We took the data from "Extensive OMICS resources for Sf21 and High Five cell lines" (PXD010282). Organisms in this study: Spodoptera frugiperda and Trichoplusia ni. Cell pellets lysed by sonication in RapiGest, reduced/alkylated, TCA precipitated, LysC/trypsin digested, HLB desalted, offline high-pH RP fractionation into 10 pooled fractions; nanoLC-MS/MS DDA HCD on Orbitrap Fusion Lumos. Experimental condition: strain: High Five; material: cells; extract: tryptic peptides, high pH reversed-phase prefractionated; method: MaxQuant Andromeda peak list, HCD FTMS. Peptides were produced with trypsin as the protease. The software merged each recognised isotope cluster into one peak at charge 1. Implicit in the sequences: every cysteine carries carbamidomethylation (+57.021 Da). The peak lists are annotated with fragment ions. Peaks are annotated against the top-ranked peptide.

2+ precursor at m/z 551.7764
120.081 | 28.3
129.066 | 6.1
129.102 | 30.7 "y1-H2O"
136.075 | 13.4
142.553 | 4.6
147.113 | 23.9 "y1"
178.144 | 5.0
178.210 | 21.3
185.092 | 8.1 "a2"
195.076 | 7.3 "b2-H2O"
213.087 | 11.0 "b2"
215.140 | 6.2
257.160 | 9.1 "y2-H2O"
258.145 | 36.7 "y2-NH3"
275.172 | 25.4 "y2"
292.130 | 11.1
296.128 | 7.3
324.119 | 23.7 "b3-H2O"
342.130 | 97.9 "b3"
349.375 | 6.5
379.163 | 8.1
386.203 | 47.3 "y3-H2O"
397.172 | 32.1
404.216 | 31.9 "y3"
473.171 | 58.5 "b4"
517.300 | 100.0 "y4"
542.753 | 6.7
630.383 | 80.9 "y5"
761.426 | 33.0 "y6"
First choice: (-17.03)-QTEMLLEQK
How sure: 75%
Close rivals: (-17.03)-QTEMIIEQK, probability 25%
Leucine and isoleucine cannot be told apart here.